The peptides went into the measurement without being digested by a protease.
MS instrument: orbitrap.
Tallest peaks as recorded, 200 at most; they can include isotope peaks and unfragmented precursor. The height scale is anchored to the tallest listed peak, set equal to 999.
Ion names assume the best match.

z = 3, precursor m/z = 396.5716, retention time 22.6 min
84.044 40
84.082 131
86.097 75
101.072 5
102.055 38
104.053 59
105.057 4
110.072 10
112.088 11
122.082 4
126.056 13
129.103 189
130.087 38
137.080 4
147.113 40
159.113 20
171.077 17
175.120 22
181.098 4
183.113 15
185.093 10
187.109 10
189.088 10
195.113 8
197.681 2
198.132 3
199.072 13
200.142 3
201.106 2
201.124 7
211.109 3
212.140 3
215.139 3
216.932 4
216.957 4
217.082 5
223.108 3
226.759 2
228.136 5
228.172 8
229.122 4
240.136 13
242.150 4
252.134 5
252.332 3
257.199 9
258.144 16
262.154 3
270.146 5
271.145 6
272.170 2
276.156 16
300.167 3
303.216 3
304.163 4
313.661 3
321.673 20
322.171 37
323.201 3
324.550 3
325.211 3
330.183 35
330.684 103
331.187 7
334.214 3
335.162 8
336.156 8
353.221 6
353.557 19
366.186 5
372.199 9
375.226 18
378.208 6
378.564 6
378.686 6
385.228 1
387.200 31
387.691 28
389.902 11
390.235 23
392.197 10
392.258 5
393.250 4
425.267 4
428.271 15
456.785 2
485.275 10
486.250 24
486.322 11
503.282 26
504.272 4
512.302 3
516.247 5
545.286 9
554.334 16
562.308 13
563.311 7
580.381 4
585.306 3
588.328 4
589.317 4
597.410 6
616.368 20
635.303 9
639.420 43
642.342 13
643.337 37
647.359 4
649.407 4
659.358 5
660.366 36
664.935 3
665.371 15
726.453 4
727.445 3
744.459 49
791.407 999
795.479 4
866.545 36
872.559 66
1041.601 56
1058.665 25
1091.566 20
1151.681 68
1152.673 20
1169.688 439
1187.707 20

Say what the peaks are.
147.113 [y(1)] | 276.156 [y(2)] | 375.226 [y(3)] | 503.282 [y(4)] | 616.368 [y(5)] | 744.459 [y(6)] | 872.559 [y(7)] | 486.322 [y(8)^2+] | 324.550 [y(8)^3+] | 1058.665 [y(9)] | 353.557 [y(9)^3+] | 217.082 [b(2)] | 456.785 [b(8)^2+] | 1041.601 [b(9)] | 129.103 [y(1)-18] | 130.087 [y(1)-17] | 258.144 [y(2)-18] | 485.275 [y(4)-18] | 486.250 [y(4)-17] | 726.453 [y(6)-18] | 727.445 [y(6)-17] | 428.271 [y(7)-17^2+] | 199.072 [b(2)-18] | 554.334 [b(5)-18] | 334.214 [b(6)-18^2+] | 795.479 [b(7)-18] | 512.302 [b(9)-18^2+] | 102.055 [a(1)] | 189.088 [a(2)] | 1187.707 [precursor] | 84.044 [immonium E-18] | 84.082 [immonium K-17] | 86.097 [immonium L/I] | 101.072 [immonium Q]

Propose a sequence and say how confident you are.
ESVKKIQVEK (very high, 99%)